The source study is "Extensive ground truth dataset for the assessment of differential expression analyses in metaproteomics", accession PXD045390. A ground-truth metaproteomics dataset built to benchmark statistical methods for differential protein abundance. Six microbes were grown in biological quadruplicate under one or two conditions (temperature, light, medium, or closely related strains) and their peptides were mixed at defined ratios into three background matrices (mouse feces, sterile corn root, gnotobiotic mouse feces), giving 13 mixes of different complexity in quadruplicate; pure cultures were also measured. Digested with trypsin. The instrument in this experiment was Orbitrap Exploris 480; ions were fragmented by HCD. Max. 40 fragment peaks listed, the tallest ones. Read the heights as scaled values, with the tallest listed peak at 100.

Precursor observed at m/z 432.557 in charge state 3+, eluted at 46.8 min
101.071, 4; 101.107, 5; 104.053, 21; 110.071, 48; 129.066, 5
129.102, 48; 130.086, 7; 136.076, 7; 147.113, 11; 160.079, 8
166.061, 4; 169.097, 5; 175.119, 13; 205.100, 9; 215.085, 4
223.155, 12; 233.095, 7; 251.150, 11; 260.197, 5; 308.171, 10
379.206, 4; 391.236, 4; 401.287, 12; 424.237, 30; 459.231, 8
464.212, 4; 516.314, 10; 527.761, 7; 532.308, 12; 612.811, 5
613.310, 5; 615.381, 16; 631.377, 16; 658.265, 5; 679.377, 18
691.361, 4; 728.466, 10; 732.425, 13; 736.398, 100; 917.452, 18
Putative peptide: AGIHPEYHMIK, 99%
Modifications: none
Calculated monoisotopic mass: 1294.6492 Da
Intensity explained: 42%
Backbone bonds with an ion: 8 of 10
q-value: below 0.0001
From protein: Large ribosomal subunit protein bL31 (rpmE, Q1MC25)
Protein positions: 3-13
Protein's organism: Rhizobium johnstonii
Residues whose order the peaks leave open: P5-E6, Y7-H8
Assignments: a2 (101.071), imm K (101.107), imm M (104.053), imm H (110.071), b2 (129.066), y1-18 (129.102), y1-17 (130.086), imm Y (136.076), y1 (147.113), y2 (260.197), internal GIH (308.171), b4 (379.206), y3 (391.236), y7(2+) (459.231), y8(2+) (527.761), y10(2+) (612.811), y10(2+) 13C (613.310), internal PEYHM (658.265), y5 (691.361), y7 (917.452)
Probably mixed in: KGYDILR (2+), giving y1 (175.119), y3 (401.287), b4 (464.212), y4 (516.314), y5 (679.377), y6 (736.398)